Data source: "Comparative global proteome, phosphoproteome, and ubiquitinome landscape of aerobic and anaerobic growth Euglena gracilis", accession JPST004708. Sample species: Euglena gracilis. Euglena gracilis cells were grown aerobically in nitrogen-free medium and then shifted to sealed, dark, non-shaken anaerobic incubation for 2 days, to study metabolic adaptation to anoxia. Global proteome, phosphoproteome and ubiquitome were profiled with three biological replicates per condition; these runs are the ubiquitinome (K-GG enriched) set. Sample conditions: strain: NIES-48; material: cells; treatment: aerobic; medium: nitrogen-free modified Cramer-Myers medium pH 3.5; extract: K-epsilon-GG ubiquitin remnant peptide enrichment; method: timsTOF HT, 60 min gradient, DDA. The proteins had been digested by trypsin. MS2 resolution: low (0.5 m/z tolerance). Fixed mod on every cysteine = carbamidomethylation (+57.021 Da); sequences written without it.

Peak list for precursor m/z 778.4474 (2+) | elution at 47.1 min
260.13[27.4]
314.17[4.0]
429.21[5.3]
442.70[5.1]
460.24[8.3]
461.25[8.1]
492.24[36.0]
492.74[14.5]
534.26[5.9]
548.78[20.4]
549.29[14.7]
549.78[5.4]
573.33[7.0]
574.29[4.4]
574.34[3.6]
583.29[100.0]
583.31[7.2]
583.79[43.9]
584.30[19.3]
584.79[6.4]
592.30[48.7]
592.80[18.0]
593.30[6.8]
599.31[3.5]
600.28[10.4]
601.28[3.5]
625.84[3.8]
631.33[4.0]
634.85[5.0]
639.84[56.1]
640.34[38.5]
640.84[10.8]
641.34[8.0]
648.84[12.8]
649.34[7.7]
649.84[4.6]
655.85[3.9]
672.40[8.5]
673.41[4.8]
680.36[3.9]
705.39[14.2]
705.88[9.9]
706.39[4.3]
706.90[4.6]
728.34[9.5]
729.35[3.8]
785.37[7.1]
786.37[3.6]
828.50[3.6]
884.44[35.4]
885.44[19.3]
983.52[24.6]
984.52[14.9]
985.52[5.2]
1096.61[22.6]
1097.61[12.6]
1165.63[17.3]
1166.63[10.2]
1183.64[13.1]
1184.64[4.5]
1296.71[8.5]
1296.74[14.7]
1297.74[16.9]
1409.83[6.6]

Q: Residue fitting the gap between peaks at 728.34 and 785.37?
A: For a gap of 57.03, the match is glycine (G), with residue mass 57.02.

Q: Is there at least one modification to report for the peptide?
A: No.

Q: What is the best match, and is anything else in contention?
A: EGGRTVGAGVVLSIIQ
Posterior probability: 99%

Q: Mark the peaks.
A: 260.13 -> y2, 442.70 -> b10(2+), 460.24 -> y4, 492.24 -> b11(2+), 548.78 -> b12(2+), 573.33 -> y5, 583.29 -> b6-NH3, 592.30 -> b13(2+), 600.28 -> b6, 601.28 -> b6 M+1, 639.84 -> b14-H2O(2+), 640.34 -> b7-NH3, 648.84 -> b14(2+), 672.40 -> y6, 673.41 -> y6 M+1, 728.34 -> b8, 729.35 -> b8 M+1, 785.37 -> b9, 786.37 -> b9 M+1, 828.50 -> y8, 884.44 -> b10, 885.44 -> b10 M+1, 983.52 -> b11, 984.52 -> b11 M+1, 1096.61 -> b12, 1097.61 -> b12 M+1, 1165.63 -> b13-H2O, 1183.64 -> b13, 1184.64 -> b13 M+1, 1296.74 -> b14

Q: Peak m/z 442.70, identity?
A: m/z: 442.70 | Ion: b10(2+) | Description: the first 10 residues (EGGRTVGAGV), charge 2+

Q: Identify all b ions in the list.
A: b6, b8, b9, b10, b11, b12, b13 and b14.